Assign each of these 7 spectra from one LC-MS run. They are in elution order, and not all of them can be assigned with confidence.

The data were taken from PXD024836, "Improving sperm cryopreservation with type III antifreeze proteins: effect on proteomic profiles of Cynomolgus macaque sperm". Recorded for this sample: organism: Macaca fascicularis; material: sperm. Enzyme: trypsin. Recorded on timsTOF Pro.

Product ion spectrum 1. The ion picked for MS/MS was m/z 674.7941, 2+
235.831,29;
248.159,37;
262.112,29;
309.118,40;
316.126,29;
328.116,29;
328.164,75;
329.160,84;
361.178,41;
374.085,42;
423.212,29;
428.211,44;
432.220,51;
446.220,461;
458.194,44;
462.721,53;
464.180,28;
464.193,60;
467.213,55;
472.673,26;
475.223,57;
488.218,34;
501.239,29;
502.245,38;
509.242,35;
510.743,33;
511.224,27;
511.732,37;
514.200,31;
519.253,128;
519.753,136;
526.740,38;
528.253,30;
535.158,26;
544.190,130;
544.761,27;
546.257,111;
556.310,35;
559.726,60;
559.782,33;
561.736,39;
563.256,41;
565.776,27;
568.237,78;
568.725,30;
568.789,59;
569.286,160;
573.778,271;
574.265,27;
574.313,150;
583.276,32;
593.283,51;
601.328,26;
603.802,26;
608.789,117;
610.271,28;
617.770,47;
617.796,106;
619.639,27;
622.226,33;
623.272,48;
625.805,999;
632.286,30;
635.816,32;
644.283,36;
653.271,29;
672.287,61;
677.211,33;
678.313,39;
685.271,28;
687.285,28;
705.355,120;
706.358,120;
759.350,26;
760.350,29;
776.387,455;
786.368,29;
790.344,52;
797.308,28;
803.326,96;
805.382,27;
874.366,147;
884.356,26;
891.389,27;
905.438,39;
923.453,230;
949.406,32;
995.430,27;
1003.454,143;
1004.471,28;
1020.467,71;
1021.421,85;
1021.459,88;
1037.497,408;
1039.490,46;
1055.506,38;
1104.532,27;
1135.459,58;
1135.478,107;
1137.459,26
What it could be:
1. NVNFAMKSET[+79.9663]K [0.60]
2. NVNFAMKS[+79.9663]ETK [0.35]
The fragments leave the site open.
What each peak is for the first candidate: precursor-H3PO4^2+ (625.81), y4-H3PO4 (446.22), y7-H3PO4 (776.39), y9-H3PO4 (1037.50), y8-H3PO4 (923.45), y5-H3PO4 (574.31), y7 (874.37), b9-H2O (1003.45), y9-H3PO4^2+ iso1 (519.75), y4 (544.19), y9-H3PO4^2+ (519.25), y6-H3PO4 (705.36), b5 (546.26), y9 (1135.48), y6 (803.33), b9 (1021.46), y8 (1021.42), y9^2+ (568.24), b3 (328.16), y5 (672.29), internal NFAM (464.19), y9-NH3^2+ (559.73), y10-H3PO4^2+ (568.79), b4 (475.22), internal VNFA (432.22), y10^2+ (617.77), b4-NH3 (458.19), b5-H2O (528.25), y2 (328.12), y8^2+ (511.22), b7 (805.38)

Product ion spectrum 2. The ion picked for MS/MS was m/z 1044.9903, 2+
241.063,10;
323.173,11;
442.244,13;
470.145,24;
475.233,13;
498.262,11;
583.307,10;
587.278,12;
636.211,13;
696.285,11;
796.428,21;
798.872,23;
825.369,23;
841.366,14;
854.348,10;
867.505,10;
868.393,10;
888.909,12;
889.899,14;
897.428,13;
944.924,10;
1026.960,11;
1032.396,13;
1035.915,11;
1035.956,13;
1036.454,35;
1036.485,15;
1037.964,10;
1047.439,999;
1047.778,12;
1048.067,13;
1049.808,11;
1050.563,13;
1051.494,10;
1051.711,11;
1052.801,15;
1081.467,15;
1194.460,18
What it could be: no peptide assigned

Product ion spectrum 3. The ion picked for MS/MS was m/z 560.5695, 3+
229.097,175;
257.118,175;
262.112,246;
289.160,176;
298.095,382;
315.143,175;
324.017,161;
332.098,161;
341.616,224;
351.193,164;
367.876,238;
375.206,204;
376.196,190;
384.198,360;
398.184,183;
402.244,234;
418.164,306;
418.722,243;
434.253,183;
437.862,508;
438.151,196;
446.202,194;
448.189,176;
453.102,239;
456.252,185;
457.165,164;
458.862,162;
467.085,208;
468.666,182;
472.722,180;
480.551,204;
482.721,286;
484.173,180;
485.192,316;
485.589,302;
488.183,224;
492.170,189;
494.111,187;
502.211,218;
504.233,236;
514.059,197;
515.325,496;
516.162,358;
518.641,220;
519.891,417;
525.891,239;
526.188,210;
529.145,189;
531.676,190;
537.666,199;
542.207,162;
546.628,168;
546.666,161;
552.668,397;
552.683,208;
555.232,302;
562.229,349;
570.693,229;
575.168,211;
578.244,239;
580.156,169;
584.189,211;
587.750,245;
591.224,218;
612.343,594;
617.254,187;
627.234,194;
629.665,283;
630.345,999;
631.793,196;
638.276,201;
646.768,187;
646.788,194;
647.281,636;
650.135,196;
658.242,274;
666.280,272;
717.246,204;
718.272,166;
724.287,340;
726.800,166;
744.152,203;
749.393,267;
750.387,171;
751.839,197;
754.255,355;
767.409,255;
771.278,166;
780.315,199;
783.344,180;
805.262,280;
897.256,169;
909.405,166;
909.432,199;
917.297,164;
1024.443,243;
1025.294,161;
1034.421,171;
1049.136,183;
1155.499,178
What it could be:
1. NLC[+57.0215]HMDC[+57.0215]HD[-18.0106]LLNR [0.85]
What each peak is: y5 (612.34), y4 (515.33), b6-NH3 (754.26), y6 (749.39), y8 (1024.44), y9^2+ (578.24), y3 (402.24), b8-NH3^2+ (526.19), y6^2+ (375.21), y10-NH3^2+ (638.28), y7 (909.43), y10^2+ (646.79), y12^2+ (783.34), y9 (1155.50), y2 (289.16), y11-NH3^2+ (718.27), y11^2+ (726.80), b6 (771.28), b7-H2O^2+ (457.17)

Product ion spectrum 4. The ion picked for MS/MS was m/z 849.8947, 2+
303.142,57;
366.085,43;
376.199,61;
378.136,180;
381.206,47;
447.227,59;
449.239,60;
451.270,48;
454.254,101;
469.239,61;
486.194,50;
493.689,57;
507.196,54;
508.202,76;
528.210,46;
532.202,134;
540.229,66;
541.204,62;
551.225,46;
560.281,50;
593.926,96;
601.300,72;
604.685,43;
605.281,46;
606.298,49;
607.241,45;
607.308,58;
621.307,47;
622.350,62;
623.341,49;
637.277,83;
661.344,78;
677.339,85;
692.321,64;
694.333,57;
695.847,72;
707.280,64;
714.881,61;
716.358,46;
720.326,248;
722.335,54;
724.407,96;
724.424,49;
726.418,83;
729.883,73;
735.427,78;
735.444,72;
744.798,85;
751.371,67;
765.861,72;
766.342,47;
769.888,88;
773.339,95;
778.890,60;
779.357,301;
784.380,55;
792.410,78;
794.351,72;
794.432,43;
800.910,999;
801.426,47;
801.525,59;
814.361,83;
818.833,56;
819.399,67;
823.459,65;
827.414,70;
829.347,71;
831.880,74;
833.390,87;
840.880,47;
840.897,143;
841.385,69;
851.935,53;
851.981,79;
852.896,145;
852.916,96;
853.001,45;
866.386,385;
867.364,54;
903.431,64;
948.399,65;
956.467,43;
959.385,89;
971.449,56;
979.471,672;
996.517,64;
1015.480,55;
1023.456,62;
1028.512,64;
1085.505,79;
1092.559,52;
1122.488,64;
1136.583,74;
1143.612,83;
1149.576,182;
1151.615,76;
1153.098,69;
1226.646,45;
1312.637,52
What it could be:
1. PLS[+79.9663]TAGILSSSSAASNR [0.90]
2. PLST[+79.9663]AGILSSSSAASNR [0.05]
The fragments leave the site open.
What each peak is for the first candidate: precursor-H3PO4^2+ (800.91), y10 (979.47), y9 (866.39), y8 (779.36), b7 (720.33), y12 (1149.58), b3 (378.14), precursor-H2O^2+ (840.90), y15-H3PO4^2+ (695.85), b8-H3PO4 (735.44), precursor-NH3^2+ (841.39), b11-H3PO4 (996.52), y7 (692.32), b7-H3PO4 (622.35), y4 (447.23), y11 (1092.56), b4-H3PO4 (381.21), b6 (607.24)

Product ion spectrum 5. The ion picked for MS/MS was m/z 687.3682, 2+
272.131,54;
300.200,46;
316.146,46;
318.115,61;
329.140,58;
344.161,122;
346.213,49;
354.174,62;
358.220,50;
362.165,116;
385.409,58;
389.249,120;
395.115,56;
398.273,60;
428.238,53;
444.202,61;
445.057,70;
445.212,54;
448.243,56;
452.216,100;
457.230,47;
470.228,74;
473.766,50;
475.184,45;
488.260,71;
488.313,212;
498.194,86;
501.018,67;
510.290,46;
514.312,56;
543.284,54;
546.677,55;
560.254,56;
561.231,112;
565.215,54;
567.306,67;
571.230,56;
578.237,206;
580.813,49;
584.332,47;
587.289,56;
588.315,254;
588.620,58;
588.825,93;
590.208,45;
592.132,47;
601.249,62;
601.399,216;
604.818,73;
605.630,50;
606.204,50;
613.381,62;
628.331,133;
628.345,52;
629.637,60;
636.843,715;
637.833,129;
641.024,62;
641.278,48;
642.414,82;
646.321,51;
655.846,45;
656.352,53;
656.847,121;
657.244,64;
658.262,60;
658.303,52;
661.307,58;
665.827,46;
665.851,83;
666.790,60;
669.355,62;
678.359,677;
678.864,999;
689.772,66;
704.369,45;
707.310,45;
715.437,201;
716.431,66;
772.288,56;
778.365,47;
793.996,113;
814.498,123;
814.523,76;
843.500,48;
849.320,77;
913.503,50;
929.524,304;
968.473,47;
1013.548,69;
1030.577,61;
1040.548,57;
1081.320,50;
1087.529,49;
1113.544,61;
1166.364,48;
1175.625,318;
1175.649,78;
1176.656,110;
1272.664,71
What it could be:
1. TPYT[-18.0106]DVNIVTIR [0.70]
What each peak is: precursor-NH3^2+ (678.86), y11^2+ (636.84), precursor-H2O^2+ (678.36), y8 (929.52), y10^2+ (588.32), y5 (601.40), y4 (488.31), y6 (715.44), y11-NH3^2+ (628.33), b3-H2O (344.16), y3 (389.25), b3 (362.17), y10 iso1 (1176.66), y10 (1175.65), y7 (814.52), y11 (1272.66), internal DVN (329.14), b4 (445.21), y6^2+ (358.22), b6-H2O (641.28), b9-NH3 (968.47)

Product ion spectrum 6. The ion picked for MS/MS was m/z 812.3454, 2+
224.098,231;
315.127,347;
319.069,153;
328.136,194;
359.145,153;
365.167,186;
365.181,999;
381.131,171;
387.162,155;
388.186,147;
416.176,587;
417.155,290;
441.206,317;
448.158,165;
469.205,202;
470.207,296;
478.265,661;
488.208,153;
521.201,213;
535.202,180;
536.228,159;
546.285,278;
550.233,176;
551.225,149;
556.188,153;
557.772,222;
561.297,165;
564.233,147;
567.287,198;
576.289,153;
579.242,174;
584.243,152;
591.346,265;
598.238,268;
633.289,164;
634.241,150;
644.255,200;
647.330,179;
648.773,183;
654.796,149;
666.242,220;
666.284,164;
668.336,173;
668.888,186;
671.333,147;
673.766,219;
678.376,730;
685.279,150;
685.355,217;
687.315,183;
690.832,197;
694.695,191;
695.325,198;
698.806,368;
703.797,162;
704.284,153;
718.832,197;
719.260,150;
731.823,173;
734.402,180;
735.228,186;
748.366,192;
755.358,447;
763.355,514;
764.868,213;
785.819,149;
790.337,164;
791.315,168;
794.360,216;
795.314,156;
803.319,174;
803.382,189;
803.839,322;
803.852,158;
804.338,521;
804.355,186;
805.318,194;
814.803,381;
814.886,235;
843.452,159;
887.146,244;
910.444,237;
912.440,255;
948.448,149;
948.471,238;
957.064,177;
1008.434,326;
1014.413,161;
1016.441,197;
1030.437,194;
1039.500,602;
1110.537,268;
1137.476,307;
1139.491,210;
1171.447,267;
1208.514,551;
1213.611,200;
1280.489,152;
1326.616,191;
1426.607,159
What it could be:
1. AQDTAES[+79.9663]YSLISMK [0.98]
What each peak is: y3 (365.18), y6 (678.38), y4 (478.27), y9-H3PO4 (1039.50), b4 (416.18), y10 (1208.51), precursor-NH3^2+ iso1 (804.34), precursor-H3PO4^2+ (763.36), b3 (315.13), y8 (1008.43), precursor-NH3^2+ (803.84), y9 (1137.48), internal DTAE (417.16), b6-H2O (598.24), y10-H3PO4 (1110.54), y5 (591.35), b5-H2O (469.21), y12-H3PO4 (1326.62), y12-H2O^2+ (703.80), y12-NH3^2+ (704.28)

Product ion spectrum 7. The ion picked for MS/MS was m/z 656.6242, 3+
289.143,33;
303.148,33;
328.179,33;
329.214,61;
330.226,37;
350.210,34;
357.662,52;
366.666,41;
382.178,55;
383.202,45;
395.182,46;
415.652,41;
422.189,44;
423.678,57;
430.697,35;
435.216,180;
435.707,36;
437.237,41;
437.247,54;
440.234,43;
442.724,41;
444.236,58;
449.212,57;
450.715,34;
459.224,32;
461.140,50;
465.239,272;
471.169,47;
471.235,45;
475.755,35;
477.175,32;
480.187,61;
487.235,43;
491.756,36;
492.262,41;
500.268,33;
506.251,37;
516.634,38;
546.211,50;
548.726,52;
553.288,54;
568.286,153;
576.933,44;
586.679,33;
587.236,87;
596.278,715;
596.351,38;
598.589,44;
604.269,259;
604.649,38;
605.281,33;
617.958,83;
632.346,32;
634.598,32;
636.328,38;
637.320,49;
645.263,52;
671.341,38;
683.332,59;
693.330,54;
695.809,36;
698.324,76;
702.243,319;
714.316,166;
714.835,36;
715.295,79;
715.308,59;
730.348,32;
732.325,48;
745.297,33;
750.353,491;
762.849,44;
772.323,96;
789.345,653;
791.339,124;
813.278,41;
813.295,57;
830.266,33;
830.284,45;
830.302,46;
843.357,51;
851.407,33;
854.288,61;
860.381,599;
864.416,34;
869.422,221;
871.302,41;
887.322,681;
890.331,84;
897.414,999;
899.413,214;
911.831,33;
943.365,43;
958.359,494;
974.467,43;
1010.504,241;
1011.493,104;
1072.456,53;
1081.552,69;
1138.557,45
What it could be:
1. DVLHMPGFLAGQC[+57.0215]DLS[+79.9663]K [0.95]
What each peak is: b8 (897.41), b5 (596.28), y7 (887.32), y7-H3PO4 (789.35), y8-H3PO4 (860.38), y8 (958.36), b7 (750.35), y5 (702.24), b4 (465.24), y5-H3PO4 (604.27), b9 (1010.50), a8 (869.42), a5 (568.29), y3-H3PO4 (329.21), y4-H3PO4 (444.24), b8^2+ (449.21), a4 (437.25), b6 (693.33), internal GQC[+57.0215]D (461.14), y6-H3PO4 (732.33), y8-NH3^2+ (471.17), y7-H3PO4^2+ (395.18), y6 (830.30), b11 (1138.56), y9-H3PO4^2+ (487.24), y6^2+ (415.65), y6-NH3 (813.28), y6-H3PO4^2+ (366.67), y8-H3PO4^2+ (430.70), b3 (328.18)